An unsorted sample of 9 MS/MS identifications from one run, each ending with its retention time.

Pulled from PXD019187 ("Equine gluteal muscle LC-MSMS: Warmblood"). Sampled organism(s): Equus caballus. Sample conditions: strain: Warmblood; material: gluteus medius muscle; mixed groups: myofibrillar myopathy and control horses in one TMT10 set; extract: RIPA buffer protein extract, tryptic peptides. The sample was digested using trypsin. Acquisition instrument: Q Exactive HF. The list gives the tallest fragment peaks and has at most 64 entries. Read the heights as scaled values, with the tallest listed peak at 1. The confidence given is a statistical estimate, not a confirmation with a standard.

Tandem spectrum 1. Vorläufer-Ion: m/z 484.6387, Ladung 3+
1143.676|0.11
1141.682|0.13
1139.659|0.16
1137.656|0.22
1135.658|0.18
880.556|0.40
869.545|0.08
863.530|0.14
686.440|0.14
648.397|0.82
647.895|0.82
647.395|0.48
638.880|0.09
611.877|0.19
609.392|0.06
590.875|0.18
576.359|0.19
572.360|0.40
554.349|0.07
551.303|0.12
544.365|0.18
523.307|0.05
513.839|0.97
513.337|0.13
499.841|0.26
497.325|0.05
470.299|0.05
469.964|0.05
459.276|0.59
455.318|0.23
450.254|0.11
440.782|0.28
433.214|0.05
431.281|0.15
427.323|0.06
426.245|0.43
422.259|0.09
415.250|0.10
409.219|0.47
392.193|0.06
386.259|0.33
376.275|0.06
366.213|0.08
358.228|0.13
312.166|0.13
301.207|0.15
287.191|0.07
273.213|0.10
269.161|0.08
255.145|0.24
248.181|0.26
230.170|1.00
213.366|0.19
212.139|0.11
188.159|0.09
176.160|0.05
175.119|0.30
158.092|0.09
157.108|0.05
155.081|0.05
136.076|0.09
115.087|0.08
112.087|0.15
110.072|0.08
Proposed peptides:
1. (tmt)-AGTIPK(tmt)PGPR	0.99
Ion assignments: 112.09 Imm-R-NH3 | 155.08 int(PG) | 157.11 y1-H2O | 158.09 y1-NH3 | 175.12 y1 | 230.17 tag ion | 255.15 y2-NH3 | 273.21 a1 | 301.21 b1 | 312.17 y3-NH3 | 358.23 b2 | 409.22 y4-NH3 | 426.25 y4 | 427.32 int(PK(tmt)-CO) | 431.28 a3 | 440.78 y6++ | 455.32 int(PK(tmt)) | 459.28 b3 | 497.33 y7++ | 513.84 b6++ | 544.37 a4 | 554.35 b4-H2O | 572.36 b4 | 576.36 y9++ | 590.88 b8++ | 609.39 int(PK(tmt)PG) | 863.53 y6-NH3 | 880.56 y6
Elution time: 37.4 minutes

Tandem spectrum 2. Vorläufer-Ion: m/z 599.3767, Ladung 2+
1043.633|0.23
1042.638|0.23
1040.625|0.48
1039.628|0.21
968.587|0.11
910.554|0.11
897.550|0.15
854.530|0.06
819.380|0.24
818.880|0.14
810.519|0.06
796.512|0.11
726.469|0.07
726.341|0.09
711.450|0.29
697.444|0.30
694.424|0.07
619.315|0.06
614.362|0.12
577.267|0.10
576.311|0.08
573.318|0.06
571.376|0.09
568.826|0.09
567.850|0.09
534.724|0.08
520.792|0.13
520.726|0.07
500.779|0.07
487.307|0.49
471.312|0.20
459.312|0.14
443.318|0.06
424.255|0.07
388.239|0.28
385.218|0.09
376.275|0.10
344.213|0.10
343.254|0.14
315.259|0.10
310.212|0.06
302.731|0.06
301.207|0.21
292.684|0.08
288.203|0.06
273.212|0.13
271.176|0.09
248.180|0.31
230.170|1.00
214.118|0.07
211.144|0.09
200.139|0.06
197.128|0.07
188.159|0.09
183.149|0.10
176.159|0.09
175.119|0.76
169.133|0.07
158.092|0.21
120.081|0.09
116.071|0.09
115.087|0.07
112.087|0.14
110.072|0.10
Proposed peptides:
1. (tmt)-ASVPIVNLR	0.99
Ion assignments: 112.09 Imm-R-NH3 | 158.09 y1-NH3 | 175.12 y1 | 230.17 tag ion | 271.18 y2-NH3 | 273.21 a1 | 288.20 y2 | 301.21 b1 | 310.21 int(VPI) | 385.22 y3-NH3 | 388.24 b2 | 424.26 int(PIVN) | 459.31 a3 | 487.31 b3 | 694.42 y6-NH3 | 697.44 b5 | 711.45 y6 | 796.51 b6 | 810.52 y7 | 897.55 y8 | 910.55 b7
Elution time: 58.5 minutes

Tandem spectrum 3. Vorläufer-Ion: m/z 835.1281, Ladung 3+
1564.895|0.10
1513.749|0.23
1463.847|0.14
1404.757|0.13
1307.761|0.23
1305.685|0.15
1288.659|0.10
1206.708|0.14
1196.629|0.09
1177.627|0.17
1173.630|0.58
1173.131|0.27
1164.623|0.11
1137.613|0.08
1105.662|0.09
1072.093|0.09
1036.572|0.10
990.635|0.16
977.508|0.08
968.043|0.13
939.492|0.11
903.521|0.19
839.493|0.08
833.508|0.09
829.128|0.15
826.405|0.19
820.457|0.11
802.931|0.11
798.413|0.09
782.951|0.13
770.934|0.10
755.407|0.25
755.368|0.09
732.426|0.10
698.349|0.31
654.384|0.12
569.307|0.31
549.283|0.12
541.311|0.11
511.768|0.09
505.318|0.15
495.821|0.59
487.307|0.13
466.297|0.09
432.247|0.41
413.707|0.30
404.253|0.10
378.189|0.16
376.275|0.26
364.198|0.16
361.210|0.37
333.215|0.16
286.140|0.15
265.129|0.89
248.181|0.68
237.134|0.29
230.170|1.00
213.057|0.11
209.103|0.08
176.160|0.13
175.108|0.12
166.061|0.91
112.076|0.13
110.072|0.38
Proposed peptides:
1. (tmt)-MAHEGALTGVTTDQK(tmt)EK(tmt)	0.99
Ion assignments: 110.07 Imm-H | 209.10 int(AH) | 230.17 tag ion | 333.22 a1 | 361.21 b1 | 376.28 y1 | 378.19 b5++ | 404.25 a2 | 413.71 b6++ | 432.25 b2 | 487.31 y2-H2O | 495.82 y4++ | 505.32 y2 | 511.77 b8-H2O++ | 541.31 a3 | 549.28 b9++ | 569.31 b3 | 654.38 y7++ | 698.35 b4 | 732.43 y9++ | 755.37 b5 | 782.95 y10++ | 798.41 a6 | 826.41 b6 | 829.13 precursor-H2O+++ | 839.49 y11++ | 903.52 y13++ | 939.49 b7 | 968.04 y14++ | 990.64 y4 | 1036.57 y15++ | 1072.09 y16++ | 1105.66 y5 | 1196.63 b10 | 1206.71 y6 | 1307.76 y7 | 1463.85 y9 | 1513.75 b13 | 1564.90 y10
Elution time: 44.5 minutes

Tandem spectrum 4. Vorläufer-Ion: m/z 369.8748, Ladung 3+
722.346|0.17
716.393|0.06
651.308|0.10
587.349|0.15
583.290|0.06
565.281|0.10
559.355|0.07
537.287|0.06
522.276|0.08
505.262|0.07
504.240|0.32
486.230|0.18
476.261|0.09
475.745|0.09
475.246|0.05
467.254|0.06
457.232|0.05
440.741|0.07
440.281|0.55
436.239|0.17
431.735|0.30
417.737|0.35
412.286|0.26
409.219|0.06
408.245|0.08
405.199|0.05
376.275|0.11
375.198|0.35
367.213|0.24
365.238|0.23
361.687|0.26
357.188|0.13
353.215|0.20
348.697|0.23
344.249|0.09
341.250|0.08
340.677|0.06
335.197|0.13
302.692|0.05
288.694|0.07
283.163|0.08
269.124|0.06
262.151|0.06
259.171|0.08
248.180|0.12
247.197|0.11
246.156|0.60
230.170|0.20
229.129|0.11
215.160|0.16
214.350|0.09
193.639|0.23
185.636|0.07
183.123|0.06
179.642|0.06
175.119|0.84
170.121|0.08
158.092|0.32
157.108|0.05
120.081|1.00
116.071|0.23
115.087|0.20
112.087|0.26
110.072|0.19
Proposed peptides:
1. (tmt)-RAFEEAR	0.90
2. (tmt)-RFAEEAR	0.10
More than one sequence is compatible with the scan.
Ion assignments (first sequence): 112.09 Imm-R-NH3 | 120.08 Imm-F | 157.11 y1-H2O | 158.09 y1-NH3 | 175.12 y1 | 193.64 b1++ | 229.13 y2-NH3 | 230.17 tag ion | 246.16 y2 | 302.69 b3++ | 357.19 y3-H2O | 367.21 b4++ | 375.20 y3 | 431.74 b5++ | 440.28 b2-NH3 | 467.25 b6++ | 486.23 y4-H2O | 504.24 y4 | 587.35 b3-NH3 | 651.31 y5 | 716.39 b4-NH3 | 722.35 y6
Elution time: 26.1 minutes

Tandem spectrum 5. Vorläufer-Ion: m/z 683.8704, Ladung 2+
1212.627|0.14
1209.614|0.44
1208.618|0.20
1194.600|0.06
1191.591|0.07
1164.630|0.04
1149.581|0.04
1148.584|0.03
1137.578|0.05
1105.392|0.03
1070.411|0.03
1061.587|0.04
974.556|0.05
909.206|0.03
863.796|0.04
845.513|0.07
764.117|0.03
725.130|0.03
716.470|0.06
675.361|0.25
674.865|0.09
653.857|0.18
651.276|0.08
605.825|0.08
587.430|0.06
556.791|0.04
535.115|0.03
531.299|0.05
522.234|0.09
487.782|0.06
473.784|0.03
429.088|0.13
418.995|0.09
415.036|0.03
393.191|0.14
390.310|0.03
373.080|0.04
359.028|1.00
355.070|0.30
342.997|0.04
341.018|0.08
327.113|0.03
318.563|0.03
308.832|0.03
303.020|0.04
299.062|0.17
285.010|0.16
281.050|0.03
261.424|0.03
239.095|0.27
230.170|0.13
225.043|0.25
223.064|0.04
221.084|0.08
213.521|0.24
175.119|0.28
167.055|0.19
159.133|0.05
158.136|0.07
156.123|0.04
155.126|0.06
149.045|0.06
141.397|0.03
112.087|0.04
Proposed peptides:
1. (tmt)-K(tmt)EEESMR	0.99
Ion assignments: 112.09 Imm-R-NH3 | 175.12 y1 | 230.17 tag ion | 393.19 y3 | 487.78 b4++ | 522.23 y4 | 531.30 b5++ | 587.43 b1 | 651.28 y5 | 674.87 precursor-H2O++ | 675.36 precursor-NH3++ | 716.47 b2 | 845.51 b3 | 974.56 b4 | 1061.59 b5
Elution time: 27.0 minutes

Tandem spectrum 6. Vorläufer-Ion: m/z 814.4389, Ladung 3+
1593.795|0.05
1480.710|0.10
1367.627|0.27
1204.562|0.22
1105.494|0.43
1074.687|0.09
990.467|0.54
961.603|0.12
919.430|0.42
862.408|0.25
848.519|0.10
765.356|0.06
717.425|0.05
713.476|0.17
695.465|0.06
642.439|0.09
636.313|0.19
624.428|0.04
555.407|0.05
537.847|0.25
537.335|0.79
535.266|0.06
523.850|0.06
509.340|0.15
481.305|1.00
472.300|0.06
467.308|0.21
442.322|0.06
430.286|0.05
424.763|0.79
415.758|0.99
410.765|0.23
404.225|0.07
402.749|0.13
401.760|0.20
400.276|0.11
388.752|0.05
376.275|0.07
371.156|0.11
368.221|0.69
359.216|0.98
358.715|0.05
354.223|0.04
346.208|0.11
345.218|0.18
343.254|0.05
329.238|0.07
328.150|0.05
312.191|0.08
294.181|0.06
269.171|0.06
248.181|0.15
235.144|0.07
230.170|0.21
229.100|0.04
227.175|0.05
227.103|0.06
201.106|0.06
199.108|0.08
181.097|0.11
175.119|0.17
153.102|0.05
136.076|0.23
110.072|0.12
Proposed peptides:
1. (tmt)-IGHPTLLLYVDAGPETMTQR	0.99
Ion assignments: 110.07 Imm-H | 136.08 Imm-Y | 175.12 y1 | 181.10 int(PT-H2O) | 199.11 int(PT) | 227.10 int(PE) | 227.18 int(LL) | 230.17 tag ion | 269.17 b3++ | 294.18 int(PTL-H2O) | 312.19 int(PTL) | 328.15 int(PET) | 343.25 b1 | 359.22 b5-H2O++ | 368.22 b5++ | 400.28 b2 | 404.23 y3 | 415.76 b6-H2O++ | 424.76 b6++ | 472.30 b7-H2O++ | 481.31 b7++ | 509.34 a3 | 535.27 y4 | 537.34 b3 | 537.85 b8++ | 636.31 y5 | 717.43 b5-H2O | 765.36 y6 | 848.52 b6 | 862.41 y7 | 919.43 y8 | 961.60 b7 | 990.47 y9 | 1074.69 b8 | 1105.49 y10 | 1204.56 y11 | 1367.63 y12 | 1480.71 y13 | 1593.80 y14
Elution time: 75.6 minutes

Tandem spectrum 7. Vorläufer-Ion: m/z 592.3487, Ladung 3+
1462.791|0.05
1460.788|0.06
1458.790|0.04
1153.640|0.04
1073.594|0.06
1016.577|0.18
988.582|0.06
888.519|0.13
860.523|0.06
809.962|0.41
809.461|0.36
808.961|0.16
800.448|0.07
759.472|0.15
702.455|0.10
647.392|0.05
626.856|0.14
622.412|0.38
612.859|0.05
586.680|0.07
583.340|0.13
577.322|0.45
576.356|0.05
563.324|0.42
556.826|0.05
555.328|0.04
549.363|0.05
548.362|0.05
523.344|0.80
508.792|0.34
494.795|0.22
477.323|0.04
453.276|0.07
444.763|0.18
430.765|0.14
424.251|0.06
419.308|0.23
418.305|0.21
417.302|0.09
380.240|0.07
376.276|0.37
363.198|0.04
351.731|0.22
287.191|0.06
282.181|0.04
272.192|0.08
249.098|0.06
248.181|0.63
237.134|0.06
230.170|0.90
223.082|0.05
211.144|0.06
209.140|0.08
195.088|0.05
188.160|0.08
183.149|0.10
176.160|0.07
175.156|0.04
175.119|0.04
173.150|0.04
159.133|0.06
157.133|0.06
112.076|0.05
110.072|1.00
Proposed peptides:
1. (tmt)-K(tmt)DGEQHVFK(tmt)	0.99
Ion assignments: 110.07 Imm-H | 209.14 int(HV-CO) | 230.17 tag ion | 237.13 int(HV) | 351.73 b2++ | 376.28 y1 | 380.24 b3++ | 444.76 b4++ | 508.79 b5++ | 523.34 y2 | 577.32 b6++ | 586.68 precursor-NH3+++ | 622.41 y3 | 626.86 b7++ | 702.46 b2 | 759.47 b3 | 860.52 a4 | 888.52 b4 | 988.58 a5 | 1016.58 b5 | 1073.59 y7 | 1153.64 b6
Elution time: 35.4 minutes

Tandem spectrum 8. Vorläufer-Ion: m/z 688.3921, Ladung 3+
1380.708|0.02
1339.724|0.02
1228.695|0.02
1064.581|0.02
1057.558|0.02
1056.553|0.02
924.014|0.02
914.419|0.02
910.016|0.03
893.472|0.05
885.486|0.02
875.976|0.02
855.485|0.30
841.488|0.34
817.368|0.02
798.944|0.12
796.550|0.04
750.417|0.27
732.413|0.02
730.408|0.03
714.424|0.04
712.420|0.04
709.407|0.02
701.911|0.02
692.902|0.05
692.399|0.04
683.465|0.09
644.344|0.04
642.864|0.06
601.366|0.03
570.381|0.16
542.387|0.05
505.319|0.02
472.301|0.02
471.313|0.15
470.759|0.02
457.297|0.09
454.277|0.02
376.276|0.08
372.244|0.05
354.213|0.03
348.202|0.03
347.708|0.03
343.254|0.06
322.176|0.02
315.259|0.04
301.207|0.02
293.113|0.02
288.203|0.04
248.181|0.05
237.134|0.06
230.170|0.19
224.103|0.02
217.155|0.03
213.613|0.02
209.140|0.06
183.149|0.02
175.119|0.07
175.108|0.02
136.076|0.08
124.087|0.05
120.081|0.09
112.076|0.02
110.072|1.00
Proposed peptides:
1. (tmt)-INIILSETDRDPLHVV	0.99
Ion assignments: 110.07 Imm-H | 209.14 int(HV-CO) | 217.16 y2 | 230.17 tag ion | 237.13 int(HV) | 315.26 a1 | 343.25 b1 | 348.20 int(PLH) | 354.21 y3 | 457.30 b2 | 542.39 a3 | 570.38 b3 | 683.47 b4 | 692.90 b10++ | 750.42 b11++ | 796.55 b5 | 798.94 b12++ | 855.49 b13++ | 924.01 b14++ | 1228.70 b9 | 1380.71 y12
Elution time: 82.6 minutes

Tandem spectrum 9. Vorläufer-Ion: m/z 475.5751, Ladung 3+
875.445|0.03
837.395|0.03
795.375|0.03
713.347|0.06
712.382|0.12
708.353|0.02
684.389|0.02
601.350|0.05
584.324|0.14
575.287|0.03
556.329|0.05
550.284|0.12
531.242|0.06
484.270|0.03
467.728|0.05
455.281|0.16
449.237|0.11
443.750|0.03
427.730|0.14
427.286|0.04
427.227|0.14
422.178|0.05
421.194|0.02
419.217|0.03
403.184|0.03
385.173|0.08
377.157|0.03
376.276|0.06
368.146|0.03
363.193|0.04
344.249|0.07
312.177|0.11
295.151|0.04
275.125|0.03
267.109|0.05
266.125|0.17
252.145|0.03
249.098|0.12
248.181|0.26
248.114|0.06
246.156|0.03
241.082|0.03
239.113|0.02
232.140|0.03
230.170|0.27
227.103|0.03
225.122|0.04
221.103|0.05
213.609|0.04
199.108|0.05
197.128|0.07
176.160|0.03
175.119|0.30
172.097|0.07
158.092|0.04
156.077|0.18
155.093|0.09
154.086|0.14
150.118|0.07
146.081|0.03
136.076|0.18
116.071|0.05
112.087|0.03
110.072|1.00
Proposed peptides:
1. (tmt)-PQEQYTHHR	0.99
Ion assignments: 110.07 Imm-H | 112.09 Imm-R-NH3 | 136.08 Imm-Y | 158.09 y1-NH3 | 175.12 y1 | 221.10 int(TH-H2O) | 225.12 y3++ | 230.17 tag ion | 239.11 int(TH) | 275.13 int(HH) | 295.15 y2-NH3 | 312.18 y2 | 427.29 a2 | 449.24 y3 | 455.28 b2 | 550.28 y4 | 556.33 a3 | 584.32 b3 | 684.39 a4 | 712.38 b4 | 713.35 y5 | 875.45 b5
Elution time: 19.6 minutes